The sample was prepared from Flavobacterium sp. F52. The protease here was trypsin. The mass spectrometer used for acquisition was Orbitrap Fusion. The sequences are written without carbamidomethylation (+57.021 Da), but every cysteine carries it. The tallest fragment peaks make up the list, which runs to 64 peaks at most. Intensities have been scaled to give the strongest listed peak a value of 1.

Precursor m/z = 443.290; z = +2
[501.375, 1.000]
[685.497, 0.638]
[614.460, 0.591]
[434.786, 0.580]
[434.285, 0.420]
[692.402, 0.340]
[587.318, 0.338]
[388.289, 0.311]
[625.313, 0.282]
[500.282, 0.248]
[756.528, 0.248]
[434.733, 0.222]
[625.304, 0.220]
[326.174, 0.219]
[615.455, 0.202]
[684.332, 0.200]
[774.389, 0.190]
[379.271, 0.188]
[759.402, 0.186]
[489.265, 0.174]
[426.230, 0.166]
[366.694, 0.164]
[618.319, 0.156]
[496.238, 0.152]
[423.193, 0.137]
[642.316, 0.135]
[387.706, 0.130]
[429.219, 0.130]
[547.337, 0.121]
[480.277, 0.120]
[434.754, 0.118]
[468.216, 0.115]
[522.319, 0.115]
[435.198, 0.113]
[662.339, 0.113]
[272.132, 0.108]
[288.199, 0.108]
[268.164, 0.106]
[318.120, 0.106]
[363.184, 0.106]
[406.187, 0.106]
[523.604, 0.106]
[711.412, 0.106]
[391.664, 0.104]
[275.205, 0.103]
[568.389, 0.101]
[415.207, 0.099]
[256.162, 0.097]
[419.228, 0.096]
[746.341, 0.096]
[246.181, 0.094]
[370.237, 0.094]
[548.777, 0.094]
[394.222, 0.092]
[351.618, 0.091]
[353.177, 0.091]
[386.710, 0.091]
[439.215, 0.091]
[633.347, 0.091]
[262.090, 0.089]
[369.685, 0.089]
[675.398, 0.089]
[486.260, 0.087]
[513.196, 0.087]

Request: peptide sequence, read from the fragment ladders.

Taking the precursor at m/z 443.290 with its charge of 2+, we get a neutral mass of 884.565 Da.

With water plus a proton (19.018) as the starting point, the y ladder from the C-terminus reads:
y2 275.205: +256.187 = maybe K + K
y3 388.289: +113.084 = L/I
y4 501.375: +113.086 = L/I
y5 614.460: +113.085 = L/I
y6 685.497: +71.037 = A
y7 756.528: +71.031 = A
Spacing between the final y ion and MH+: 129.04 = E

What the steps support is EAALLL<gap 256.187>; they leave the rest open. Mass does not tell L from I, so L stands for either.

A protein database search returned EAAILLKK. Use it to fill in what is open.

Gap 256.187 -> KK (256.190)
The whole peptide comes to 884.570 Da, against 884.565 measured.

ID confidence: 0.99
Annotation: 501.375 -> y4, 685.497 -> y6, 614.460 -> y5, 434.786 -> precursor-NH3++, 434.285 -> precursor-H2O++, 388.289 -> y3, 756.528 -> y7, 480.277 -> b5-H2O, 275.205 -> y2, 256.162 -> internal AAI, 370.237 -> b7++